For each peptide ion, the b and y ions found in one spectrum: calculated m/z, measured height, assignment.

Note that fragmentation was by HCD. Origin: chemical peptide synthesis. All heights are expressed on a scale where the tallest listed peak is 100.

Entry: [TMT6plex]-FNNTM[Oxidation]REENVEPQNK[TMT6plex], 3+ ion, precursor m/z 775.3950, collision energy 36
[
1948.902 [1.0] [b14]
1947.939 [1.0] [y14]
1609.748 [2.0] [b11]
1315.669 [3.0] [y9]
1057.584 [10.0] [y7]
1009.509 [1.0] [b6]
974.955 [3.0] [b14++]
974.473 [2.0] [y14++]
917.933 [1.0] [b13++]
917.452 [1.0] [y13++]
853.408 [3.0] [b5]
844.473 [14.0] [y5]
805.378 [13.0] [b11++]
740.856 [2.0] [b10++]
736.389 [5.0] [y10++]
715.430 [100.0] [y4]
706.372 [8.0] [b4]
691.322 [5.0] [b9++]
634.301 [3.0] [b8++]
618.377 [10.0] [y3]
605.324 [6.0] [b3]
569.779 [1.0] [b7++]
505.258 [1.0] [b6++]
490.319 [21.0] [y2]
377.239 [9.0] [b1]
376.276 [15.0] [y1]
358.219 [17.0] [y4++]
309.692 [1.0] [y3++]
]

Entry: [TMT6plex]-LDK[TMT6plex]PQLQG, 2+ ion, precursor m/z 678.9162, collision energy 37
[
1153.734 [2.0] [b6]
1040.651 [5.0] [b5]
1014.578 [11.0] [y7]
899.551 [31.0] [y6]
815.539 [11.0] [b3]
641.400 [44.0] [b7++]
577.371 [51.0] [b6++]
542.293 [18.0] [y5]
520.829 [100.0] [b5++]
458.281 [97.0] [b2]
456.800 [9.0] [b4++]
343.254 [21.0] [b1]
317.182 [6.0] [y3]
204.098 [7.0] [y2]
]

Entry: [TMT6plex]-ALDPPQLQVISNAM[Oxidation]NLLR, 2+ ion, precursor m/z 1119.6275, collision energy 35
[
1709.937 [9.0] [y15]
1612.884 [1.0] [y14]
1576.890 [1.0] [b13]
1304.778 [1.0] [b10]
1191.693 [2.0] [b9]
1092.625 [2.0] [b8]
1047.562 [1.0] [y9]
964.567 [2.0] [b7]
934.477 [1.0] [y8]
855.472 [3.0] [y15++]
851.482 [2.0] [b6]
626.371 [2.0] [b4]
529.318 [100.0] [b3]
515.330 [2.0] [y4]
414.291 [9.0] [b2]
301.207 [12.0] [b1]
175.119 [3.0] [y1]
]

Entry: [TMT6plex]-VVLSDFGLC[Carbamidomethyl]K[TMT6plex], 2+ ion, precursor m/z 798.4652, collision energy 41
[
1267.692 [9.0] [y9]
1220.655 [2.0] [b9]
1168.623 [9.0] [y8]
1060.624 [5.0] [b8]
1055.539 [14.0] [y7]
968.507 [8.0] [y6]
947.540 [16.0] [b7]
890.518 [8.0] [b6]
853.480 [29.0] [y5]
743.450 [43.0] [b5]
706.412 [20.0] [y4]
649.390 [10.0] [y3]
628.423 [7.0] [b4]
541.391 [24.0] [b3]
536.306 [37.0] [y2]
428.307 [64.0] [b2]
376.276 [27.0] [y1]
329.239 [100.0] [b1]
]

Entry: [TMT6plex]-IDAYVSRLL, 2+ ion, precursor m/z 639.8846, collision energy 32
[
936.515 [26.0] [y8]
878.482 [6.0] [b6]
821.488 [56.0] [y7]
791.450 [28.0] [b5]
750.451 [7.0] [y6]
692.382 [40.0] [b4]
587.388 [7.0] [y5]
574.337 [27.0] [b8++]
529.318 [20.0] [b3]
517.795 [100.0] [b7++]
488.319 [6.0] [y4]
458.281 [92.0] [b2]
401.287 [4.0] [y3]
343.254 [35.0] [b1]
245.186 [16.0] [y2]
132.102 [4.0] [y1]
]

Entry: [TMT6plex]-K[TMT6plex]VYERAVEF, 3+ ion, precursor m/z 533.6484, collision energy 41
[
1012.510 [33.3] [y8]
978.602 [6.7] [b4]
913.441 [36.7] [y7]
750.378 [13.3] [y6]
717.429 [3.3] [b8++]
686.497 [3.3] [b2]
652.908 [6.7] [b7++]
621.336 [33.3] [y5]
587.428 [13.3] [b1]
567.855 [16.7] [b5++]
489.805 [100.0] [b4++]
425.284 [70.0] [b3++]
343.752 [43.3] [b2++]
295.129 [3.3] [y2]
294.218 [33.3] [b1++]
166.086 [66.7] [y1]
]

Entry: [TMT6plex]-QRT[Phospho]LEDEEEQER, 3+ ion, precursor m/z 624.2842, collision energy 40
[
1176.501 [17.0] [y9]
1063.417 [14.0] [y8]
934.375 [29.0] [y7]
848.867 [2.0] [b11++]
819.348 [45.0] [y6]
784.346 [3.0] [b10++]
720.316 [5.0] [b9++]
690.305 [27.0] [y5]
655.795 [8.0] [b8++]
561.263 [36.0] [y4]
526.752 [24.0] [b6++]
514.330 [3.0] [b2]
469.239 [22.0] [b5++]
432.220 [39.0] [y3]
404.718 [2.0] [b4++]
358.229 [15.0] [b1]
348.176 [46.0] [b3++]
304.162 [14.0] [y2]
257.669 [50.0] [b2++]
175.119 [100.0] [y1]
]

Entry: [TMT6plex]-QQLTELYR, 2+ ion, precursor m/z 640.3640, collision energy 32
[
1105.609 [33.0] [b7]
942.546 [70.0] [b6]
922.499 [42.0] [y7]
829.462 [100.0] [b5]
794.441 [19.0] [y6]
700.419 [21.0] [b4]
681.357 [14.0] [y5]
599.371 [25.0] [b3]
580.309 [6.0] [y4]
486.287 [25.0] [b2]
451.266 [45.0] [y3]
358.229 [40.0] [b1]
338.182 [7.0] [y2]
175.119 [76.0] [y1]
]

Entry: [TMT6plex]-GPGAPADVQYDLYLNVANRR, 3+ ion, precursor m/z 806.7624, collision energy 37
[
1300.637 [5.0] [b11]
1233.670 [1.0] [y10]
1122.584 [3.0] [b19++]
1118.643 [5.0] [y9]
1066.548 [6.0] [y19++]
1022.547 [9.0] [b9]
1018.021 [1.0] [y18++]
1005.559 [3.0] [y8]
953.992 [9.0] [y16++]
894.488 [17.0] [b8]
869.947 [1.0] [y14++]
842.495 [4.0] [y7]
812.434 [35.0] [y13++]
795.420 [75.0] [b7]
762.900 [3.0] [y12++]
729.411 [4.0] [y6]
698.870 [4.0] [y11++]
680.393 [10.0] [b6]
617.339 [4.0] [y10++]
615.369 [2.0] [y5]
609.356 [2.0] [b5]
559.825 [67.0] [y9++]
516.300 [4.0] [y4]
512.303 [100.0] [b4]
503.283 [8.0] [y8++]
445.263 [2.0] [y3]
441.266 [17.0] [b3]
421.751 [7.0] [y7++]
384.244 [1.0] [b2]
365.209 [5.0] [y6++]
331.220 [3.0] [y2]
308.188 [4.0] [y5++]
287.192 [29.0] [b1]
258.654 [2.0] [y4++]
175.119 [36.0] [y1]
]

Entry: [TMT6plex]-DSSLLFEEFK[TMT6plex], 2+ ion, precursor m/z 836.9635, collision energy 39
[
1328.730 [9.0] [y9]
1297.651 [5.0] [b9]
1241.698 [5.0] [y8]
1154.666 [8.0] [y7]
1150.583 [23.0] [b8]
1041.582 [21.0] [y6]
1021.540 [27.0] [b7]
928.498 [49.0] [y5]
892.498 [33.0] [b6]
781.429 [37.0] [y4]
745.429 [82.0] [b5]
652.387 [46.0] [y3]
632.345 [97.0] [b4]
523.344 [84.0] [y2]
519.261 [95.0] [b3]
432.229 [37.0] [b2]
376.276 [100.0] [y1]
345.197 [81.0] [b1]
]

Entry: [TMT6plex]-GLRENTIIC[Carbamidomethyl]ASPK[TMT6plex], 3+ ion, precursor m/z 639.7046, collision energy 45
[
1286.709 [3.0] [b9]
1126.678 [5.0] [b8]
1013.594 [13.0] [b7]
904.512 [9.0] [y6]
900.510 [12.0] [b6]
799.462 [6.0] [b5]
791.428 [17.0] [y5]
685.419 [3.0] [b4]
643.858 [7.0] [b9++]
631.398 [17.0] [y4]
563.843 [14.0] [b8++]
560.361 [20.0] [y3]
556.377 [3.0] [b3]
507.301 [20.0] [b7++]
473.328 [100.0] [y2]
450.759 [24.0] [b6++]
400.235 [8.0] [b5++]
376.276 [66.0] [y1]
343.213 [5.0] [b4++]
316.202 [16.0] [y4++]
287.192 [6.0] [b1]
278.692 [7.0] [b3++]
237.168 [7.0] [y2++]
]

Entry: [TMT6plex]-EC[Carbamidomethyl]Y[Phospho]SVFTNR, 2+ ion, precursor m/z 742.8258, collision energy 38
[
1196.490 [6.0] [b7]
1126.439 [21.0] [y8]
1095.442 [30.0] [b6]
966.408 [7.0] [y7]
948.374 [63.0] [b5]
849.305 [54.0] [b4]
762.273 [18.0] [b3]
723.378 [17.0] [y6]
636.346 [12.0] [y5]
563.723 [3.0] [y8++]
537.278 [30.0] [y4]
519.243 [31.0] [b2]
390.210 [38.0] [y3]
359.213 [55.0] [b1]
289.162 [29.0] [y2]
175.119 [100.0] [y1]
]

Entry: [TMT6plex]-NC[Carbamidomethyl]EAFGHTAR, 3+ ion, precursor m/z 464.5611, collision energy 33
[
1048.463 [1.0] [y9]
908.413 [20.0] [b6]
888.432 [2.0] [y8]
851.392 [10.0] [b5]
759.390 [19.0] [y7]
704.323 [77.0] [b4]
688.353 [51.0] [y6]
633.286 [69.0] [b3]
609.282 [2.0] [b9++]
573.764 [2.0] [b8++]
541.284 [100.0] [y5]
524.735 [1.0] [y9++]
504.244 [53.0] [b2]
484.263 [33.0] [y4]
380.198 [9.0] [y7++]
347.204 [43.0] [y3]
344.680 [24.0] [y6++]
344.213 [19.0] [b1]
271.146 [25.0] [y5++]
246.156 [9.0] [y2]
242.635 [37.0] [y4++]
175.119 [18.0] [y1]
]